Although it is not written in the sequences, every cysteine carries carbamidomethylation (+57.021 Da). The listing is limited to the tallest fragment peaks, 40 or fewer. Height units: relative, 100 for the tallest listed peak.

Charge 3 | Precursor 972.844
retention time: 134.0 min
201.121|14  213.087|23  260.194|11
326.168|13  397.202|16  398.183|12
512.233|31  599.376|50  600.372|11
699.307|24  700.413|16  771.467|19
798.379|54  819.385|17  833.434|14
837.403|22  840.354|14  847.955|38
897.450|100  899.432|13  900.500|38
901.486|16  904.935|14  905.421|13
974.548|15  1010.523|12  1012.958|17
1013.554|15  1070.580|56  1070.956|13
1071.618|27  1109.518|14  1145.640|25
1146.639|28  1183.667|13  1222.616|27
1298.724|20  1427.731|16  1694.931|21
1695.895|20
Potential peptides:
1. M(+15.99)HISDVVVPDLPGLEDLGIEATPLELK (90%)
Mods: oxidation on M1
Elemental formula: C130H214N30O43S
Theoretical neutral mass: 2915.5202 Da
Share of listed intensity explained: 56%
Taxon: Cricetulus griseus
Precursor neutral mass: 2915.510 Da
Residues whose order the peaks leave open: M1-I3, S4-V6, P9-D10, P12-E15, D16-I19, P23-E25, L26-K27
Peak labels: b8 897.45; b7 798.38; y5 599.38; y8 900.50; y16 2+ 847.96; int. PGLED 512.23; b11 1222.62; b6 699.31; int. PD 213.09; y16 1694.93; y12 1298.72; y7 771.47; y6 700.41; b10 1109.52; int. IS 201.12; int. PDL 326.17; b3 398.18; y2 260.19

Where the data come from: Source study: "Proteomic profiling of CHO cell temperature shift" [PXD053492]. Sample: Cricetulus griseus. The sample: strain: CHO-K1 (monoclonal antibody producing); material: cells; medium: SFM-II; treatment: 37 °C (no shift). Digestion protease: trypsin. Fragment spectra were generated by HCD and measured on Orbitrap Eclipse.